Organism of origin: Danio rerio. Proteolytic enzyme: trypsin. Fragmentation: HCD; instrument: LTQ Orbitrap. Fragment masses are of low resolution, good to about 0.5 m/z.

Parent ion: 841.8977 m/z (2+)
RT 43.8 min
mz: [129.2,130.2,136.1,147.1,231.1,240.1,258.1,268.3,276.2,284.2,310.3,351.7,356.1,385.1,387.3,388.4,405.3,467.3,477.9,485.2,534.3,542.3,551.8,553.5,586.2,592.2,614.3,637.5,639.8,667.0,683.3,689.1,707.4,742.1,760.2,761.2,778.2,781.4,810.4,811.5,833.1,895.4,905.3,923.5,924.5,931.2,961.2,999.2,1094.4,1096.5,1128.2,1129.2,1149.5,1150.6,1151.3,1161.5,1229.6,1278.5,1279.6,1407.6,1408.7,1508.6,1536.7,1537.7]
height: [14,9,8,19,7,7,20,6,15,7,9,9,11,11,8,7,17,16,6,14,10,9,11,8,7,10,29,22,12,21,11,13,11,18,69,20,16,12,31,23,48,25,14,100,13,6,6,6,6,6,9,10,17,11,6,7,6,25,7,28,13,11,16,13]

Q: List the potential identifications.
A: [-17.0265]-QRVENAELPEEEEK
Probability: 0.99
Competing matches: none

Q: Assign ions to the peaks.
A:
y1	147.1
y2	276.2
y3	405.3
y4	534.3
y6	760.2
b2	268.3
b7	810.4
b8	923.5
b10	1149.5
b11	1278.5
b11++	639.8
b12	1407.6
b13	1536.7
y2-H2O	258.1
y3-H2O	387.3
b5-H2O	592.2
b8-H2O	905.3
a2	240.1
a8	895.4
precursor-H2O++	833.1
y6 M+1	761.2
b8 M+1	924.5
b10 M+1	1150.6
b11 M+1	1279.6
b12 M+1	1408.7
b13 M+1	1537.7

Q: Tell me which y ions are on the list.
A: y1, y2, y3, y4 and y6.

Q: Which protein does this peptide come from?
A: 26S proteasome non-ATPase regulatory subunit 1 (psmd1, F1QK93), residues 111 to 124.